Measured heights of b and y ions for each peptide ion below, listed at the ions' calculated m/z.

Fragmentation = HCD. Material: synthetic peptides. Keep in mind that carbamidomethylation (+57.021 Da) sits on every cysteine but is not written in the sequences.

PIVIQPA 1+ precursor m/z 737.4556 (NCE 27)
m_z 187.11 ab 6 annotation y(2),
m_z 211.14 ab 5 annotation b(2),
m_z 310.21 ab 24 annotation b(3),
m_z 315.17 ab 10 annotation y(3),
m_z 423.30 ab 15 annotation b(4),
m_z 428.25 ab 5 annotation y(4),
m_z 527.32 ab 1 annotation y(5),
m_z 551.36 ab 100 annotation b(5),
m_z 648.41 ab 3 annotation b(6)

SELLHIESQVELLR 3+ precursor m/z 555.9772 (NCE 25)
m_z 175.12 ab 11 annotation y(1),
m_z 217.08 ab 61 annotation b(2),
m_z 265.67 ab 2 annotation y(4)²⁺,
m_z 288.20 ab 11 annotation y(2),
m_z 315.20 ab 13 annotation y(5)²⁺,
m_z 330.17 ab 9 annotation b(3),
m_z 347.20 ab 1 annotation b(6)²⁺,
m_z 379.23 ab 3 annotation y(6)²⁺,
m_z 401.29 ab 33 annotation y(3),
m_z 411.72 ab 11 annotation b(7)²⁺,
m_z 422.75 ab 4 annotation y(7)²⁺,
m_z 443.25 ab 1 annotation b(4),
m_z 455.24 ab 8 annotation b(8)²⁺,
m_z 519.27 ab 19 annotation b(9)²⁺,
m_z 530.33 ab 100 annotation y(4),
m_z 568.80 ab 7 annotation b(10)²⁺,
m_z 580.31 ab 7 annotation b(5),
m_z 612.34 ab 22 annotation y(10)²⁺,
m_z 629.40 ab 59 annotation y(5),
m_z 633.32 ab 3 annotation b(11)²⁺,
m_z 668.88 ab 17 annotation y(11)²⁺,
m_z 693.39 ab 7 annotation b(6),
m_z 725.42 ab 70 annotation y(12)²⁺,
m_z 757.46 ab 5 annotation y(6),
m_z 789.95 ab 5 annotation y(13)²⁺,
m_z 822.44 ab 14 annotation b(7),
m_z 844.49 ab 8 annotation y(7),
m_z 909.47 ab 7 annotation b(8),
m_z 973.53 ab 5 annotation y(8),
m_z 1037.53 ab 18 annotation b(9),
m_z 1086.62 ab 4 annotation y(9),
m_z 1136.59 ab 3 annotation b(10)

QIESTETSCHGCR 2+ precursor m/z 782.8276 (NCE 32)
m_z 242.15 ab 24 annotation b(2),
m_z 392.17 ab 44 annotation y(3),
m_z 529.23 ab 14 annotation y(4),
m_z 597.73 ab 24 annotation y(10)²⁺,
m_z 662.26 ab 26 annotation y(11)²⁺,
m_z 689.26 ab 22 annotation y(5),
m_z 776.29 ab 47 annotation y(6),
m_z 877.34 ab 53 annotation y(7),
m_z 1006.38 ab 59 annotation y(8),
m_z 1107.43 ab 26 annotation y(9),
m_z 1194.46 ab 70 annotation y(10),
m_z 1323.51 ab 100 annotation y(11)

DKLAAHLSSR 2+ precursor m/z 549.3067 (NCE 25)
m_z 244.13 ab 50 annotation b(2),
m_z 357.21 ab 25 annotation b(3),
m_z 427.75 ab 75 annotation y(8)²⁺,
m_z 428.25 ab 25 annotation b(4),
m_z 491.79 ab 100 annotation y(9)²⁺,
m_z 599.33 ab 75 annotation y(5),
m_z 670.36 ab 50 annotation y(6),
m_z 741.40 ab 100 annotation y(7),
m_z 854.48 ab 75 annotation y(8)

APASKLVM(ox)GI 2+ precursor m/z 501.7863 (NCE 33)
m_z 132.10 ab 8 annotation y(1),
m_z 169.10 ab 54 annotation b(2),
m_z 189.12 ab 23 annotation y(2),
m_z 240.13 ab 8 annotation b(3),
m_z 327.17 ab 3 annotation b(4),
m_z 336.16 ab 25 annotation y(3),
m_z 407.73 ab 2 annotation b(8)²⁺,
m_z 435.23 ab 9 annotation y(4),
m_z 436.24 ab 3 annotation b(9)²⁺,
m_z 455.26 ab 4 annotation b(5),
m_z 466.27 ab 100 annotation y(9)²⁺,
m_z 548.31 ab 5 annotation y(5),
m_z 568.35 ab 9 annotation b(6),
m_z 667.41 ab 11 annotation b(7),
m_z 676.41 ab 9 annotation y(6),
m_z 763.44 ab 41 annotation y(7),
m_z 814.45 ab 6 annotation b(8),
m_z 834.48 ab 72 annotation y(8),
m_z 871.47 ab 4 annotation b(9),
m_z 931.53 ab 11 annotation y(9)

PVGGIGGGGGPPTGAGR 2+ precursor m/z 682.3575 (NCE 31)
m_z 175.12 ab 5 annotation y(1),
m_z 197.13 ab 28 annotation b(2),
m_z 232.14 ab 5 annotation y(2),
m_z 254.15 ab 15 annotation b(3),
m_z 303.18 ab 2 annotation y(3),
m_z 311.17 ab 39 annotation b(4),
m_z 360.20 ab 7 annotation y(4),
m_z 424.26 ab 16 annotation b(5),
m_z 461.25 ab 2 annotation y(5),
m_z 470.73 ab 4 annotation y(12)²⁺,
m_z 481.28 ab 3 annotation b(6),
m_z 527.28 ab 3 annotation y(13)²⁺,
m_z 538.30 ab 2 annotation b(7),
m_z 555.79 ab 2 annotation y(14)²⁺,
m_z 558.30 ab 6 annotation y(6),
m_z 584.30 ab 8 annotation y(15)²⁺,
m_z 595.32 ab 2 annotation b(8),
m_z 633.83 ab 4 annotation y(16)²⁺,
m_z 652.34 ab 1 annotation b(9),
m_z 655.35 ab 21 annotation y(7),
m_z 709.36 ab 3 annotation b(10),
m_z 712.37 ab 10 annotation y(8),
m_z 769.40 ab 13 annotation y(9),
m_z 826.42 ab 15 annotation y(10),
m_z 883.44 ab 28 annotation y(11),
m_z 940.46 ab 100 annotation y(12),
m_z 1004.52 ab 3 annotation b(13),
m_z 1053.54 ab 10 annotation y(13),
m_z 1110.57 ab 12 annotation y(14),
m_z 1132.57 ab 2 annotation b(15),
m_z 1167.59 ab 60 annotation y(15),
m_z 1266.65 ab 7 annotation y(16)

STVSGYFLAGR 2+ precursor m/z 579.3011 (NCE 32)
m_z 175.12 ab 3 annotation y(1),
m_z 189.09 ab 18 annotation b(2),
m_z 232.14 ab 5 annotation y(2),
m_z 288.16 ab 3 annotation b(3),
m_z 303.18 ab 8 annotation y(3),
m_z 375.19 ab 3 annotation b(4),
m_z 416.26 ab 10 annotation y(4),
m_z 563.33 ab 23 annotation y(5),
m_z 726.39 ab 13 annotation y(6),
m_z 783.41 ab 43 annotation y(7),
m_z 870.45 ab 100 annotation y(8),
m_z 969.52 ab 30 annotation y(9)

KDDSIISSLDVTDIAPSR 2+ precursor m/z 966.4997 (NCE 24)
m_z 175.12 ab 10 annotation y(1),
m_z 244.13 ab 16 annotation b(2),
m_z 359.16 ab 31 annotation b(3),
m_z 359.20 ab 62 annotation y(3),
m_z 430.24 ab 55 annotation y(4),
m_z 446.19 ab 11 annotation b(4),
m_z 543.32 ab 76 annotation y(5),
m_z 559.27 ab 66 annotation b(5),
m_z 658.35 ab 18 annotation y(6),
m_z 672.36 ab 95 annotation b(6),
m_z 759.40 ab 66 annotation y(7),
m_z 846.42 ab 16 annotation b(8),
m_z 858.47 ab 46 annotation y(8),
m_z 902.45 ab 10 annotation y(17)²⁺,
m_z 959.50 ab 33 annotation b(9),
m_z 973.49 ab 56 annotation y(9),
m_z 1074.53 ab 28 annotation b(10),
m_z 1086.58 ab 28 annotation y(10),
m_z 1173.61 ab 67 annotation y(11),
m_z 1260.64 ab 100 annotation y(12),
m_z 1373.73 ab 46 annotation y(13),
m_z 1389.67 ab 23 annotation b(13),
m_z 1502.76 ab 7 annotation b(14),
m_z 1573.80 ab 12 annotation b(15)

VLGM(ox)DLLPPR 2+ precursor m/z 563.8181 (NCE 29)
m_z 175.12 ab 8 annotation y(1),
m_z 213.16 ab 17 annotation b(2),
m_z 270.18 ab 7 annotation b(3),
m_z 272.17 ab 7 annotation y(2),
m_z 369.22 ab 100 annotation y(3),
m_z 417.22 ab 3 annotation b(4),
m_z 429.23 ab 3 annotation y(7)²⁺,
m_z 482.31 ab 20 annotation y(4),
m_z 532.24 ab 3 annotation b(5),
m_z 595.39 ab 11 annotation y(5),
m_z 645.33 ab 6 annotation b(6),
m_z 710.42 ab 24 annotation y(6),
m_z 758.41 ab 5 annotation b(7),
m_z 857.45 ab 4 annotation y(7),
m_z 914.48 ab 58 annotation y(8),
m_z 1027.56 ab 6 annotation y(9)

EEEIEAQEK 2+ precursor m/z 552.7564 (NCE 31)
m_z 147.11 ab 16 annotation y(1),
m_z 259.09 ab 19 annotation b(2),
m_z 276.16 ab 20 annotation y(2),
m_z 388.14 ab 7 annotation b(3),
m_z 404.21 ab 10 annotation y(3),
m_z 475.25 ab 53 annotation y(4),
m_z 604.29 ab 100 annotation y(5),
m_z 717.38 ab 37 annotation y(6),
m_z 846.42 ab 36 annotation y(7)